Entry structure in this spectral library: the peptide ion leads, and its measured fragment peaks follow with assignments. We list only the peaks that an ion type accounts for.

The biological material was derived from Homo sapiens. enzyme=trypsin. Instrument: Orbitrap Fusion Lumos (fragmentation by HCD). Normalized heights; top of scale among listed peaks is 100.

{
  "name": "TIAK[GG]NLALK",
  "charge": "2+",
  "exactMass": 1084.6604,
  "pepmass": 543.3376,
  "peak_list": [[129.1020, 5, "y1-H2O"], [130.0861, 4, "y1-NH3"], [147.1126, 9, "y1"], [187.1441, 100, "a2"], [215.1391, 21, "b2"], [260.1974, 6, "y2"], [286.1762, 2, "b3"], [299.1716, 3, "int. NLA"], [314.1826, 2, "int. AK[GG]"], [331.2353, 6, "y3"], [400.7541, 2, "y6++"], [427.2669, 2, "int. IAK[GG]"], [436.2729, 12, "y7++"], [444.3178, 4, "y4"], [470.2723, 2, "int. K[GG]NL"], [492.8146, 4, "y8++"], [541.3102, 5, "int. IAK[GG]N"], [558.3624, 11, "y5"], [800.4992, 16, "y6"], [854.5185, 4, "y7-NH3"], [871.5372, 81, "y7"], [939.5638, 3, "b8"], [984.6193, 2, "y8"]]
}
Reliability: 99%

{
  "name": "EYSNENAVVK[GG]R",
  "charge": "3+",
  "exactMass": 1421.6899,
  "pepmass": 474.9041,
  "peak_list": [[136.0755, 15, "Imm-Y"], [175.1193, 19, "y1"], [202.0839, 8, "int. SN"], [258.6667, 8, "y3++"], [265.1180, 18, "a2"], [308.2017, 9, "y4++"], [331.1225, 10, "int. SNE"], [417.2584, 28, "y2"], [516.3259, 100, "y3"], [605.2256, 10, "b5-H2O"], [615.3923, 49, "y4"], [686.4324, 22, "y5"], [790.2957, 16, "b7-H2O"], [800.4742, 16, "y6"]]
}
Reliability: 99%